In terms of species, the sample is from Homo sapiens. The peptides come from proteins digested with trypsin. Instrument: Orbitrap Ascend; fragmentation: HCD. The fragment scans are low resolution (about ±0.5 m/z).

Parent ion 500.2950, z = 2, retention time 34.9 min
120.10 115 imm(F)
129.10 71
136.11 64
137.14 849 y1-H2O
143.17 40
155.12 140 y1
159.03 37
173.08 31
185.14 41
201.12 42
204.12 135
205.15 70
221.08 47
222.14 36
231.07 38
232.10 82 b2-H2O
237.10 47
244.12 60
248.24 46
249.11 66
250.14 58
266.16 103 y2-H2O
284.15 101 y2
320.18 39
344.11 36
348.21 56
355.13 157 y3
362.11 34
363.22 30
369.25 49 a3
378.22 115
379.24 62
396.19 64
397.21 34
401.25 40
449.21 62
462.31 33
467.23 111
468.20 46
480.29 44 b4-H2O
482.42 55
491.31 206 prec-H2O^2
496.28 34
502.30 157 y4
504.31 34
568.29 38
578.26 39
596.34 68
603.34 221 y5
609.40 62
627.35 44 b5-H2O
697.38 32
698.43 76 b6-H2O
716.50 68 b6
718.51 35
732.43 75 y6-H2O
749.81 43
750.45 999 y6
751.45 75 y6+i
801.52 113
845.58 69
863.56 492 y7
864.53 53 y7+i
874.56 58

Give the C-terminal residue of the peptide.
Lysine [K].

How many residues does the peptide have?
The peptide has 8 residues.

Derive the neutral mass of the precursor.
Multiplying (m/z − 1.00728) by 2 gives a neutral mass of 998.575 Da.

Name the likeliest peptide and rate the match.
K(+8)IFTFAEK(+8)
P(correct): 99%
Other possibilities: -

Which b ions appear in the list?
b6.

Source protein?
Tyrosine--tRNA ligase, cytoplasmic (YARS1, P54577), residues 190 to 197.

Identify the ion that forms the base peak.
Assignment for m/z 750.45: y6, i.e. the last 6 residues (FTFAEK), charge 1+.

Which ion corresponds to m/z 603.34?
m/z 603.34 corresponds to y5, i.e. the last 5 residues (TFAEK), charge 1+.